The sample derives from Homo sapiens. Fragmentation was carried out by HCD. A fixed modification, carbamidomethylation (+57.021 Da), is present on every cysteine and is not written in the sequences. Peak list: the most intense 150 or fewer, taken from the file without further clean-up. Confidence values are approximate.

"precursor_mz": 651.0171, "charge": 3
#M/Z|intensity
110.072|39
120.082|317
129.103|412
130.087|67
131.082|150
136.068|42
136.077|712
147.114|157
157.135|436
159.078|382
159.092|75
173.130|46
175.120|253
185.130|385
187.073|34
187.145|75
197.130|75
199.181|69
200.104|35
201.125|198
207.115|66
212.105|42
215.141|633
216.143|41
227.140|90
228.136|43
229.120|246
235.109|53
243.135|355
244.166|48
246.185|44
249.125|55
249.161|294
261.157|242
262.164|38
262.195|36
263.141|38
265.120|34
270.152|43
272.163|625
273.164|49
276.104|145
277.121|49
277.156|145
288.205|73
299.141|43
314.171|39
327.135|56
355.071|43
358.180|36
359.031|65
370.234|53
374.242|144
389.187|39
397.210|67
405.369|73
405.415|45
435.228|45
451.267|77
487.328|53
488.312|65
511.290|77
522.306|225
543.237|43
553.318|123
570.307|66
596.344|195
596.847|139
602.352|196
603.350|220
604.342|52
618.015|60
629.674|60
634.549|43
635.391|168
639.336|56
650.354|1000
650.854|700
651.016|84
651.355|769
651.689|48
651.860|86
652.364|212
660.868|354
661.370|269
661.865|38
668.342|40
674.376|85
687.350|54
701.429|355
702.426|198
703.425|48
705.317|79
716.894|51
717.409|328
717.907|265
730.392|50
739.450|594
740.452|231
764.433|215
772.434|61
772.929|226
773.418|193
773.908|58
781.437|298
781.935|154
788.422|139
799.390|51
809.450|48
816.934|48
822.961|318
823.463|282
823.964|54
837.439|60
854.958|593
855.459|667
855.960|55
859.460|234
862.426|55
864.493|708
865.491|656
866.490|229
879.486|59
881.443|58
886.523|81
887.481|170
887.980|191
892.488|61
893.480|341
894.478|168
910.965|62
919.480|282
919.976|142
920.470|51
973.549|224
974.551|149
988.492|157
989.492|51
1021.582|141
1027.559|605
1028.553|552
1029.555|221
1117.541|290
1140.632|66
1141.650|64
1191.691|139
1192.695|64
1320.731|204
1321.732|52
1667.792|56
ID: LEM(ox)QIEGLKEELAYLR
How sure: 0.99
Other candidates: none
Modifications: oxidation on M3; Formula: C86H143N21O28S; Calculated monoisotopic mass: 1950.0132 Da; Bond coverage: 14 of 15; Protein match: Keratin, type I cytoskeletal 16 (KRT16, P08779); Observed mass: 1950.029 Da; Order not fixed by the main ion series: G7-L8
Interpreted peaks:
| m/z | ion |
|---|---|
| 136.077 | imm(Y) |
| 855.459 | y14++ isotope |
| 215.141 | a2 |
| 854.958 | y14++ |
| 243.135 | b2 |
| 660.868 | y11++ |
| 893.480 | y7 |
| 717.409 | y12++ |
| 822.961 | y14-CH4SO++ |
| 781.437 | y13++ |
| 823.463 | y14-CH4SO++ isotope |
| 919.480 | y15++ |
| 661.370 | y11++ isotope |
| 717.907 | y12++ isotope |
| 175.120 | y1 |
| 772.929 | y13-NH3++ |
| 522.306 | y4 |
| 764.433 | y6 |
| 1320.731 | y11 |
| 596.344 | y10++ |
| 887.980 | y15-CH4SO++ isotope |
| 887.481 | y15-CH4SO++ |
| 894.478 | y7 isotope |
| 635.391 | y5 |
| 781.935 | y13++ isotope |
| 919.976 | y15++ isotope |
| 1021.582 | y8 |
| 596.847 | y10++ isotope |
| 1191.691 | y10 |
| 651.016 | precursor+++ |
| 451.267 | y3 |
| 511.290 | y8++ |
| 288.205 | y2 |
| 570.307 | y14+++ |
| 1192.695 | y10 isotope |
| 910.965 | y15-NH3++ |
| 772.434 | y13-H2O++ |
| 855.960 | y14++ 2nd isotope |
| 823.964 | y14-CH4SO++ 2nd isotope |
| 1321.732 | y11 isotope |
| 920.470 | y15++ 2nd isotope |
| 216.143 | a2 isotope |
| 389.187 | internal M(ox)QI |
| 314.171 | internal ELA |